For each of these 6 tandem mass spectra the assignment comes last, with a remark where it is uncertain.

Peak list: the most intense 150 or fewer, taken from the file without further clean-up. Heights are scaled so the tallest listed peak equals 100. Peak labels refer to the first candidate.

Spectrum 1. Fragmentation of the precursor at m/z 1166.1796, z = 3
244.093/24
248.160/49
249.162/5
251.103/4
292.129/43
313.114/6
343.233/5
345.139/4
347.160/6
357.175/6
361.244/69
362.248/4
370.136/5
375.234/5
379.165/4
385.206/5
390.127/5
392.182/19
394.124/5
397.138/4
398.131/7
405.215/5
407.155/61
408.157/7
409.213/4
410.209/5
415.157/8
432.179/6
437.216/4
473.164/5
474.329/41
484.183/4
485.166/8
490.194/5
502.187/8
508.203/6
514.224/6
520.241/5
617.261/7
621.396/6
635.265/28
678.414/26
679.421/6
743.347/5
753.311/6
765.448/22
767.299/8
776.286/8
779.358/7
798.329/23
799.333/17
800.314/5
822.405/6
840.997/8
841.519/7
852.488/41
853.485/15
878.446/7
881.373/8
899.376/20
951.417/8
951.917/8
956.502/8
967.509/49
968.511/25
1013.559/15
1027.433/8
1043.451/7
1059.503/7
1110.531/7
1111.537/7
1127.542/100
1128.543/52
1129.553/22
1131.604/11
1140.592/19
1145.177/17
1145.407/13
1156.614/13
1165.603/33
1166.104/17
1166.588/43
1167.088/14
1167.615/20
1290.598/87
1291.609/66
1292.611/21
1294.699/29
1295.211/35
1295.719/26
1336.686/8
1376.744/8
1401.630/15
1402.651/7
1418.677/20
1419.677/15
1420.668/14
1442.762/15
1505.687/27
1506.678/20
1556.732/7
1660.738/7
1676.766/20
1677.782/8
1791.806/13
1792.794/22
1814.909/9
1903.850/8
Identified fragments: 248.160 is y2+ +TK, 361.244 is y3+ +L, 474.329 is y4+ +I, 621.396 is y5+ +F, 678.414 is y6+ +G, 765.448 is y7+ +S, 852.488 is y8+ +S, 967.509 is y9+ +D, 1127.542 is y10+ +C(cam), 1290.598 is y11+ +Y, 1418.677 is y12+ +Q, 1505.687 is y13+ +S, 1676.766 is y15+ +GN, 1791.806 is y16+ +D, 392.182 is b3+ +DIY, 520.241 is b4+ +Q, 635.265 is b5+ +D, 798.329 is b6+ +Y, 899.376 is b7+ +T, 1027.433 is b8+ +Q, 343.233 is y3-H2O+, 1401.630 is y12-NH3+, 951.417 is y17-H2O++, 617.261 is b5-H2O+, 881.373 is b7-H2O+, 244.093 is internal QD, 292.129 is internal YQ, 345.139 is internal TQD, 357.175 is internal IQD, 405.215 is internal IYQ, 407.155 is internal YQD, 415.157 is internal QDGN, 508.203 is internal QDYT, 249.162 is y2+ iso1, 362.248 is y3+ iso1, 408.157 is internal YQD iso1, 679.421 is y6+ iso1, 799.333 is b6+ iso1, 853.485 is y8+ iso1, 951.917 is y17-H2O++ iso1, 968.511 is y9+ iso1, 1128.543 is y10+ iso1, 1129.553 is y10+ iso2, 1291.609 is y11+ iso1, 1292.611 is y11+ iso2, 1419.677 is y12+ iso1, 1420.668 is y12+ iso2, 1506.678 is y13+ iso1, 1677.782 is y15+ iso1, 1792.794 is y16+ iso1
Peptide: DIYQDYTQDSFSIQDGNSQYC(cam)DSSGFILTK at M+1 - very high
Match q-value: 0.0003 | Observed mass: 3495.517 Da (M+1 peak)

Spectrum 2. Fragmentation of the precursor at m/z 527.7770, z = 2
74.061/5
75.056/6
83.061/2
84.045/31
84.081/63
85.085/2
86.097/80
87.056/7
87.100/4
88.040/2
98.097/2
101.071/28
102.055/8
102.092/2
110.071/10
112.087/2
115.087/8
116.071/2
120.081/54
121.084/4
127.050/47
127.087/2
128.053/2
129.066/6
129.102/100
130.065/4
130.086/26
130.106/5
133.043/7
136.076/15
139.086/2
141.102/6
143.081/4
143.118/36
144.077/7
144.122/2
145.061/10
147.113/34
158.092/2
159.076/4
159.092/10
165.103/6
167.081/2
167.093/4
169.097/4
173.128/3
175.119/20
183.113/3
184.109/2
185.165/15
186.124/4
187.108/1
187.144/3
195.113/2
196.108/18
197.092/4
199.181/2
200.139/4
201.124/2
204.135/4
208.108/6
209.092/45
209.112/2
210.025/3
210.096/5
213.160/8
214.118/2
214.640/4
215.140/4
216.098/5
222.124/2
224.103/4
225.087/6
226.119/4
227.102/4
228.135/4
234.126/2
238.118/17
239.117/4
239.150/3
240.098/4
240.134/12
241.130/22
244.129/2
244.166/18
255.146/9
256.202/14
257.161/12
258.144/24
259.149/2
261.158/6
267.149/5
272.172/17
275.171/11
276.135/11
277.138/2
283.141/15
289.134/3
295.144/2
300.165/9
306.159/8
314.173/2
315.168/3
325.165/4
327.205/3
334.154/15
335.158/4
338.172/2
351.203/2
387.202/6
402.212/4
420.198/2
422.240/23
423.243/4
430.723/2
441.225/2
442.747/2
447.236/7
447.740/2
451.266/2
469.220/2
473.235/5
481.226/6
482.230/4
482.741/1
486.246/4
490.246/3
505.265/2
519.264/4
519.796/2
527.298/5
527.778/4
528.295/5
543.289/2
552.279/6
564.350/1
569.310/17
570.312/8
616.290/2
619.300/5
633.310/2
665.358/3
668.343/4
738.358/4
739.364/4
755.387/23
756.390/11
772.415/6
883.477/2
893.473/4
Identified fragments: 147.113 is y1+ +K, 275.171 is y2+ +Q, 422.240 is y3+ +F, 569.310 is y4+ +F, 755.387 is y5+ +W, 883.477 is y6+ +K, 300.165 is b2+ +(cam)-NK, 486.246 is b3+ +W, 633.310 is b4+ +F, 129.102 is y1-H2O+, 130.086 is y1-NH3+, 257.161 is y2-H2O+, 258.144 is y2-NH3+, 552.279 is y4-NH3+, 738.358 is y5-NH3+, 283.141 is b2-NH3+, 469.220 is b3-NH3+, 616.290 is b4-NH3+, 144.077 is a1+, 272.172 is a2+, 519.264 is precursor-NH3++, 527.778 is precursor++, 481.226 is internal WFF, 84.045 is immonium Q-NH3, 84.081 is immonium K-NH3, 87.056 is immonium N, 101.071 is immonium Q, 120.081 is immonium F, 159.092 is immonium W, 85.085 is immonium K-NH3 iso1, 121.084 is immonium F iso1, 130.106 is y1-H2O+ iso1, 259.149 is y2-NH3+ iso1, 423.243 is y3+ iso1, 570.312 is y4+ iso1, 739.364 is y5-NH3+ iso1, 756.390 is y5+ iso1
Peptide: (cam)-NKWFFQK - low; NK(cam)WFFQK - very low
The doubt is over which residue is modified.
Observed mass: 1053.539 Da

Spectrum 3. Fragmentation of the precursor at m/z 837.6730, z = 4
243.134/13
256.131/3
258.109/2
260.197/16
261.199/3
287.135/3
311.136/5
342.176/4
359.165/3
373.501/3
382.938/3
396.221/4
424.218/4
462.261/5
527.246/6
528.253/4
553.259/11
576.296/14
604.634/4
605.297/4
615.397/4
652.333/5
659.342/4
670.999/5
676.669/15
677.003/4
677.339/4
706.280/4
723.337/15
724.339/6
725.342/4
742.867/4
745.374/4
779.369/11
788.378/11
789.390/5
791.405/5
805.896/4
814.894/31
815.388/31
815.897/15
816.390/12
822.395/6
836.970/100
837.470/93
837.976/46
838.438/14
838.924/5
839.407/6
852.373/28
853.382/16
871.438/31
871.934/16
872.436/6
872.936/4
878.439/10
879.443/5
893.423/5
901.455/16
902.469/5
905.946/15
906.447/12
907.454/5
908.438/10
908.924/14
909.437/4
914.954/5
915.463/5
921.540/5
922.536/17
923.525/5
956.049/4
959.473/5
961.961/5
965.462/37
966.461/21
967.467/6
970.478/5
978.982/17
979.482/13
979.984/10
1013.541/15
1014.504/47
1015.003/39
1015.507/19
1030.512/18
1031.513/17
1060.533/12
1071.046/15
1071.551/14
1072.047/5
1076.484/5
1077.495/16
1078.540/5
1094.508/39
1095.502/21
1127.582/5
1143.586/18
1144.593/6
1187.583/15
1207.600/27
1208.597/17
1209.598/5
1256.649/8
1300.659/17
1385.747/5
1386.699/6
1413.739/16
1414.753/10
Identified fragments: 260.197 is y2+ +LK, 462.261 is y4+ +SD, 576.296 is y5+ +N, 723.337 is y6+ +M(ox), 852.373 is y7+ +E, 965.462 is y8+ +L, 1094.508 is y9+ +E, 1207.600 is y10+ +L, 742.867 is b13++, 814.894 is b15++ +SG, 871.438 is b16++ +I, 914.954 is b17++ +S, 978.982 is b18++ +Q, 1014.504 is b19++ +A, 676.669 is b19+++, 1071.046 is b20++ +L, 1127.582 is b21++ +L, 1386.699 is b25++, 659.342 is y6-CH4SO+, 788.378 is y7-CH4SO+, 1030.512 is y9-CH4SO+, 1076.484 is y9-H2O+, 1143.586 is y10-CH4SO+, 652.333 is y11-NH3++, 805.896 is b15-H2O++, 905.946 is b17-H2O++, 970.478 is b18-NH3++, 243.134 is internal LE, 287.135 is internal SQA, 527.246 is internal PN(deam)GEK, 261.199 is y2+ iso1, 528.253 is internal PN(deam)GEK iso1, 677.003 is b19+++ iso1, 677.339 is b19+++ iso2, 724.339 is y6+ iso1, 725.342 is y6+ iso2, 853.382 is y7+ iso1, 871.934 is b16++ iso1, 872.436 is b16++ iso2, 872.936 is b16++ iso3, 906.447 is b17-H2O++ iso1, 915.463 is b17++ iso1, 966.461 is y8+ iso1, 967.467 is y8+ iso2, 979.482 is b18++ iso1, 979.984 is b18++ iso2, 1015.003 is b19++ iso1, 1015.507 is b19++ iso2, 1031.513 is y9-CH4SO+ iso1, 1071.551 is b20++ iso1, 1072.047 is b20++ iso2, 1095.502 is y9+ iso1, 1144.593 is y10-CH4SO+ iso1, 1208.597 is y10+ iso1, 1209.598 is y10+ iso2
Peptide: IVKPN(deam)GEKPDEFESGISQALLELEM(ox)NSDLK - moderate
Observed mass: 3346.663 Da

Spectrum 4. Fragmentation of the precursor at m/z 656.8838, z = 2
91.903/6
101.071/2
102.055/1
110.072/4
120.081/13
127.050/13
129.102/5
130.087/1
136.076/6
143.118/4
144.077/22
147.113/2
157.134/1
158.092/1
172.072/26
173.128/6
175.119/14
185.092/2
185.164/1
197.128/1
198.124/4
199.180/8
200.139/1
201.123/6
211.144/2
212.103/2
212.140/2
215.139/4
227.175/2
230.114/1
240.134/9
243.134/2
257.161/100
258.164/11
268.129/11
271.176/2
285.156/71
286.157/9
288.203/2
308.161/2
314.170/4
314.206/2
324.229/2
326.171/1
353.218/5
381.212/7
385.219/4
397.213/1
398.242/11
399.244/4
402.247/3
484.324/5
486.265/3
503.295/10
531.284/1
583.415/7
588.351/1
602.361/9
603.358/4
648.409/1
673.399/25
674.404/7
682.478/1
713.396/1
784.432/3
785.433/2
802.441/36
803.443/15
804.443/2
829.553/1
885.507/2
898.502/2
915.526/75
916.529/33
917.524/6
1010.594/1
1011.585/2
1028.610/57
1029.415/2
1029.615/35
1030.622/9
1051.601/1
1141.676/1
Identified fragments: 175.119 is y1+ +R, 288.203 is y2+ +L, 402.247 is y3+ +N, 503.295 is y4+ +T, 602.361 is y5+ +V, 673.399 is y6+ +A, 802.441 is y7+ +E, 915.526 is y8+ +I, 1028.610 is y9+ +I, 172.072 is b1+ +(cam)-N, 285.156 is b2+ +L, 398.242 is b3+ +I, 158.092 is y1-NH3+, 271.176 is y2-NH3+, 385.219 is y3-NH3+, 486.265 is y4-NH3+, 784.432 is y7-H2O+, 898.502 is y8-NH3+, 1010.594 is y9-H2O+, 1011.585 is y9-NH3+, 268.129 is b2-NH3+, 381.212 is b3-NH3+, 144.077 is a1+, 257.161 is a2+, 173.128 is internal VT-CO, 199.180 is internal LI-CO, 201.123 is internal VT, 215.139 is internal IE-CO, 227.175 is internal LI, 243.134 is internal IE, 314.170 is internal IEA, 102.055 is immonium E, 258.164 is a2+ iso1, 286.157 is b2+ iso1, 399.244 is b3+ iso1, 674.404 is y6+ iso1, 785.433 is y7-H2O+ iso1, 803.443 is y7+ iso1, 804.443 is y7+ iso2, 916.529 is y8+ iso1, 917.524 is y8+ iso2, 1029.615 is y9+ iso1, 1030.622 is y9+ iso2
Peptide: (cam)-NLIIEAVTNLR - high
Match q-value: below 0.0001 | Observed mass: 1311.753 Da

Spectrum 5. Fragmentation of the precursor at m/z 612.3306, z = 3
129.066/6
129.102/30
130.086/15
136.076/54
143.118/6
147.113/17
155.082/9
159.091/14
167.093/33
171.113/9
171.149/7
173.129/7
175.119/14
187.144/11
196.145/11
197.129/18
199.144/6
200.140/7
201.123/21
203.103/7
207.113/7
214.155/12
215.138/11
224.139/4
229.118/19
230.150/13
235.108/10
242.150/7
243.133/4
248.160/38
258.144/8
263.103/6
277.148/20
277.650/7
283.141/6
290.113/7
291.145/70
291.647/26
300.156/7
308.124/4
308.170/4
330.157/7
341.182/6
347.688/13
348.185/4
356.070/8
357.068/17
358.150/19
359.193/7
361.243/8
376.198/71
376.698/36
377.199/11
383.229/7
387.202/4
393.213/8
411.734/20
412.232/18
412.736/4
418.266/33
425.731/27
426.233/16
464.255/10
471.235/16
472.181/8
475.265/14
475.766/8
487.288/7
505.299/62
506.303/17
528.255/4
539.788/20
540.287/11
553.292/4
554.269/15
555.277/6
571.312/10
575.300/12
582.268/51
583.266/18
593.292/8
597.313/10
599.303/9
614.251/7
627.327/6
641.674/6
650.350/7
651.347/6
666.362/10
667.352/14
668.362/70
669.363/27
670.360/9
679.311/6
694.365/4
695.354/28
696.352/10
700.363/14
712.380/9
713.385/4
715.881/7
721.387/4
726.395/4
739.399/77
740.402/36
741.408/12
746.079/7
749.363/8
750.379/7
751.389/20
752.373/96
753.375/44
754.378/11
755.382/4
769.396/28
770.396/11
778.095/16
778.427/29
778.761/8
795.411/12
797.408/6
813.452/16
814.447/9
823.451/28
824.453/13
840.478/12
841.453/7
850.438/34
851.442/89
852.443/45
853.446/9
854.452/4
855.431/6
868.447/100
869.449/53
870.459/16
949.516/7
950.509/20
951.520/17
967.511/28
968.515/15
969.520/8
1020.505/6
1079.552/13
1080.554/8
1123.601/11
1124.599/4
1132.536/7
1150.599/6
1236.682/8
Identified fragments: 147.113 is y1+ +K, 248.160 is y2+ +T, 361.243 is y3+ +L, 418.266 is y4+ +G, 505.299 is y5+ +S, 668.362 is y6+ +Y, 739.399 is y7+ +A, 868.447 is y8+ +E, 967.511 is y9+ +V, 1123.601 is y11+ +GV, 1236.682 is y12+ +L, 715.881 is y13++ +H(cam), 797.408 is y14++ +Y, 242.150 is b2+ +QL, 599.303 is b4+ +YH(cam), 712.380 is b5+ +L, 769.396 is b6+ +G, 129.102 is y1-H2O+, 130.086 is y1-NH3+, 230.150 is y2-H2O+, 201.123 is y4-NH3++, 487.288 is y5-H2O+, 650.350 is y6-H2O+, 721.387 is y7-H2O+, 850.438 is y8-H2O+, 553.292 is y11-H2O++, 224.139 is b2-H2O+, 387.202 is b3-H2O+, 582.268 is b4-NH3+, 291.145 is b4-H2O++, 694.365 is b5-H2O+, 695.354 is b5-NH3+, 347.688 is b5-H2O++, 348.185 is b5-NH3++, 751.389 is b6-H2O+, 752.373 is b6-NH3+, 376.198 is b6-H2O++, 851.442 is b7-NH3+, 425.731 is b7-H2O++, 949.516 is b8-H2O+, 950.509 is b8-NH3+, 475.265 is b8-H2O++, 1079.552 is b9-NH3+, 539.788 is b9-H2O++, 1150.599 is b10-NH3+, 575.300 is b10-H2O++, 700.363 is b12-H2O++, 214.155 is a2+, 741.408 is a6+, 143.118 is internal LG-CO, 171.113 is internal LG, 171.149 is internal VV-CO, 187.144 is internal LT-CO, 197.129 is internal LT-H2O, 199.144 is internal VV, 207.113 is internal AY-CO, 215.138 is internal LT, 229.118 is internal VE, 235.108 is internal AY, 258.144 is internal SGL, 290.113 is internal YSG-H2O, 300.156 is internal VEA, 308.124 is internal YSG, 308.170 is internal H(cam)L, 330.157 is internal YH(cam)-CO, 358.150 is internal YH(cam), 359.193 is internal SGLT, 471.235 is internal LYH(cam), 528.255 is internal YH(cam)LG, 136.076 is immonium Y, 291.647 is b4-H2O++ iso1, 376.698 is b6-H2O++ iso1, 377.199 is b6-H2O++ iso2, 426.233 is b7-H2O++ iso1, 475.766 is b8-H2O++ iso1, 506.303 is y5+ iso1, 540.287 is b9-H2O++ iso1, 583.266 is b4-NH3+ iso1, 669.363 is y6+ iso1, 670.360 is y6+ iso2, 696.352 is b5-NH3+ iso1, 713.385 is b5+ iso1, 740.402 is y7+ iso1, 753.375 is b6-NH3+ iso1, 754.378 is b6-NH3+ iso2, 755.382 is b6-NH3+ iso3, 770.396 is b6+ iso1, 852.443 is b7-NH3+ iso1, 853.446 is b7-NH3+ iso2, 854.452 is b7-NH3+ iso3, 869.449 is y8+ iso1, 870.459 is y8+ iso2, 951.520 is b8-NH3+ iso1, 968.515 is y9+ iso1, 969.520 is y9+ iso2, 1080.554 is b9-NH3+ iso1, 1124.599 is y11+ iso1
Peptide: QLYH(cam)LGVVEAYSGLTK - high
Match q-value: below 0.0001 | Observed mass: 1833.970 Da

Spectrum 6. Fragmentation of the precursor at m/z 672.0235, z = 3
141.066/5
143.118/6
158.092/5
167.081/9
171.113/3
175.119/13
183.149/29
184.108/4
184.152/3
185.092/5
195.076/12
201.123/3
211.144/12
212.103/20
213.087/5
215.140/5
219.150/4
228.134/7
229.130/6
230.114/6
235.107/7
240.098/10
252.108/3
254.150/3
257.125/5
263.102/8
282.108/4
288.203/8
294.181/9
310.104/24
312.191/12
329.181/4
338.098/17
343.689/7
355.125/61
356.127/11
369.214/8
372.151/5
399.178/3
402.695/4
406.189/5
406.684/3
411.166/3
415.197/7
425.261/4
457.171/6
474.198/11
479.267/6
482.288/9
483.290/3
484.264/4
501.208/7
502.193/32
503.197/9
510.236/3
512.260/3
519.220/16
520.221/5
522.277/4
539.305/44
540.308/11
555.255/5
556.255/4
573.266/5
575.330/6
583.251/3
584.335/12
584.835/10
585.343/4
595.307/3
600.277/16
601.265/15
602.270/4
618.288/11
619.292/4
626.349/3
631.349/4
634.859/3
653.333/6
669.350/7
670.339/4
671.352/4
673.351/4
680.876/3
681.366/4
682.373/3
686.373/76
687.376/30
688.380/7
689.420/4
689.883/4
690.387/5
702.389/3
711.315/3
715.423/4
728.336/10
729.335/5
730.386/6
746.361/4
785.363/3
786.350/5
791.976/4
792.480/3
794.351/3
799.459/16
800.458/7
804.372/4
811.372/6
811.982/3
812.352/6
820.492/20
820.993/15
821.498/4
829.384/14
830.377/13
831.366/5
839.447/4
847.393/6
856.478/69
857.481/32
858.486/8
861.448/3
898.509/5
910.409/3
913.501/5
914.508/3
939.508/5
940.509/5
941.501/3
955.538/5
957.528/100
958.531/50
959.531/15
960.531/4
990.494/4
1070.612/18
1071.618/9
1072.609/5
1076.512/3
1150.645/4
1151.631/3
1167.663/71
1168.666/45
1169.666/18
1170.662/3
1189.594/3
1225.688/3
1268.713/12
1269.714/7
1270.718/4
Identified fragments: 175.119 is y1+ +R, 288.203 is y2+ +I, 425.261 is y3+ +H, 482.288 is y4+ +G, 539.305 is y5+ +G, 686.373 is y6+ +F, 343.689 is y6++, 799.459 is y7+ +I, 856.478 is y8+ +G, 957.528 is y9+ +T, 479.267 is y9++, 1070.612 is y10+ +I, 1167.663 is y11+ +P, 584.335 is y11++, 1268.713 is y12+ +T, 634.859 is y12++, 257.125 is b2+ +(cam)-QA, 372.151 is b3+ +D, 519.220 is b4+ +F, 618.288 is b5+ +V, 847.393 is b7+ +QT, 522.277 is y5-NH3+, 669.350 is y6-NH3+, 839.447 is y8-NH3+, 939.508 is y9-H2O+, 940.509 is y9-NH3+, 1150.645 is y11-NH3+, 575.330 is y11-H2O++, 626.349 is y12-NH3++, 689.883 is y13-H2O++, 240.098 is b2-NH3+, 355.125 is b3-NH3+, 501.208 is b4-H2O+, 502.193 is b4-NH3+, 600.277 is b5-H2O+, 601.265 is b5-NH3+, 728.336 is b6-H2O+, 829.384 is b7-H2O+, 158.092 is a1+, 229.130 is a2+, 143.118 is internal GI-CO, 171.113 is internal GI, 183.149 is internal PI-CO, 211.144 is internal PI, 212.103 is internal QT-H2O, 215.140 is internal IT, 228.134 is internal VQ, 230.114 is internal QT, 235.107 is internal DF-CO, 252.108 is internal GGH, 263.102 is internal DF, 294.181 is internal TPI-H2O, 312.191 is internal TPI, 329.181 is internal VQT, 369.214 is internal PITG, 399.178 is internal FGGH, 184.152 is internal PI-CO iso1, 356.127 is b3-NH3+ iso1, 483.290 is y4+ iso1, 503.197 is b4-NH3+ iso1, 520.221 is b4+ iso1, 540.308 is y5+ iso1, 584.835 is y11++ iso1, 585.343 is y11++ iso2, 602.270 is b5-NH3+ iso1, 619.292 is b5+ iso1, 687.376 is y6+ iso1, 688.380 is y6+ iso2, 690.387 is y13-H2O++ iso1, 729.335 is b6-H2O+ iso1, 800.458 is y7+ iso1, 857.481 is y8+ iso1, 858.486 is y8+ iso2, 958.531 is y9+ iso1, 959.531 is y9+ iso2, 960.531 is y9+ iso3, 1071.618 is y10+ iso1, 1168.666 is y11+ iso1, 1169.666 is y11+ iso2, 1170.662 is y11+ iso3, 1269.714 is y12+ iso1, 1270.718 is y12+ iso2
Peptide: (cam)-QADFVQTPITGIFGGHIR - moderate
Observed mass: 2013.049 Da

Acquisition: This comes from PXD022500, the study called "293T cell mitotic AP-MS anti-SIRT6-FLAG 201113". Species of origin: Homo sapiens. The sample: strain: HEK293T; material: cells; treatment: paclitaxel (mitotic arrest); time: mitosis; medium: DMEM with 10% fetal bovine serum; extract: anti-FLAG immunoprecipitation, in-gel digest. The protease here was trypsin. Instrument: Q Exactive HF, HCD.